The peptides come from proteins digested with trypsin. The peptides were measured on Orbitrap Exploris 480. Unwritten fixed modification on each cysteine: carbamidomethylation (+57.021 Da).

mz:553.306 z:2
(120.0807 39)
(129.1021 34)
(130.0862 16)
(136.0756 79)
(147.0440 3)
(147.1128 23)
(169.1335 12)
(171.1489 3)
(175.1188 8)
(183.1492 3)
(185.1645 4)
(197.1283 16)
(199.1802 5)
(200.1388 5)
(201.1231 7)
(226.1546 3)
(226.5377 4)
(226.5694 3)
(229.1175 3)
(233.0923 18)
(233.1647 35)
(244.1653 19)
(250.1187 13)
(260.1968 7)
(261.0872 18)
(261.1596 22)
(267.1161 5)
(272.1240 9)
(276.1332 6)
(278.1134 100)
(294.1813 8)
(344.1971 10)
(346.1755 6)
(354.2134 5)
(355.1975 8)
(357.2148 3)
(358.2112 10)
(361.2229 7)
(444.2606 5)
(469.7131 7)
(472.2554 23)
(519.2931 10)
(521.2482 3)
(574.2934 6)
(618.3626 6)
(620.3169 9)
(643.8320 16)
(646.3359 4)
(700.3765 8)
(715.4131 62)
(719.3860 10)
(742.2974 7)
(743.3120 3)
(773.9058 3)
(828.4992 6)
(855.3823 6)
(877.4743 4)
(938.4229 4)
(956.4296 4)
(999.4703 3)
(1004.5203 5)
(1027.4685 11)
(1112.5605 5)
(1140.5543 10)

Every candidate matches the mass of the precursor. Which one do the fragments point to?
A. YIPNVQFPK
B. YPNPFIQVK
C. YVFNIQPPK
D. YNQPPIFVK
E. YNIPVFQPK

Option E.

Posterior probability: 99%
Labelled peaks: 147.1128 -> y1 +K | 244.1653 -> y2 +P | 519.2931 -> y4 +FQ | 618.3626 -> y5 +V | 715.4131 -> y6 +P | 358.2112 -> y6^2+ | 828.4992 -> y7 +I | 278.1134 -> b2 +YN | 129.1021 -> y1-18 | 130.0862 -> y1-17 | 226.1546 -> y2-18 | 354.2134 -> y3-18 | 355.1975 -> y3-17 | 261.0872 -> b2-17 | 250.1187 -> a2 | 169.1335 -> PV-28 internal | 197.1283 -> PV internal | 276.1332 -> FQ internal | 344.1971 -> PVF internal | 472.2554 -> PVFQ internal | 120.0807 -> Imm-F | 136.0756 -> Imm-Y